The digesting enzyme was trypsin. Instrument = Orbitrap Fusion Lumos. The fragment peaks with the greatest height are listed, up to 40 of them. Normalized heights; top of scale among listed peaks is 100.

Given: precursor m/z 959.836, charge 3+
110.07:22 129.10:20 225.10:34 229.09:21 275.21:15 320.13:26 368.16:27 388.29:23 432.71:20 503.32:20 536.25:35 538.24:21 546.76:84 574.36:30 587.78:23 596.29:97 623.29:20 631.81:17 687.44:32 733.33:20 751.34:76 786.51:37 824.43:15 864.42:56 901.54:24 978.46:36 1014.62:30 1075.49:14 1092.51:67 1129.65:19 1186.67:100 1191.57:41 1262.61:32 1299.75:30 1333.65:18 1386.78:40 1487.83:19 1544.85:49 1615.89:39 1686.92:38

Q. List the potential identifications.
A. HSEPATQINNVAAGTSLGDLDVLADLKK 0.99

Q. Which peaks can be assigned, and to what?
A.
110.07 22 immonium H
129.10 20 y1-H2O
225.10 34 b2
229.09 21 int NN
275.21 15 y2
320.13 26 n/a
368.16 27 n/a
388.29 23 y3
432.71 20 b8²⁺
503.32 20 y4
536.25 35 n/a
538.24 21 b10-NH3²⁺
546.76 84 b10²⁺
574.36 30 y5
587.78 23 b11-NH3²⁺
596.29 97 b11²⁺
623.29 20 n/a
631.81 17 b12²⁺
687.44 32 y6
733.33 20 b7-H2O
751.34 76 b7
786.51 37 y7
824.43 15 n/a
864.42 56 b8
901.54 24 y8
978.46 36 b9
1014.62 30 y9
1075.49 14 b10-NH3
1092.51 67 b10
1129.65 19 y10
1186.67 100 y11
1191.57 41 b11
1262.61 32 b12
1299.75 30 y12
1333.65 18 b13
1386.78 40 y13
1487.83 19 y14
1544.85 49 y15
1615.89 39 y16
1686.92 38 y17

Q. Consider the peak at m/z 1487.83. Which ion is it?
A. Ion: y14. m/z: 1487.83. Corresponds to the last 14 residues (TSLGDLDVLADLKK), charge 1+.

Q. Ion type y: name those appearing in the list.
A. y2, y3, y4, y5, y6, y7, y8, y9, y10, y11, y12, y13, y14, y15, y16 and y17.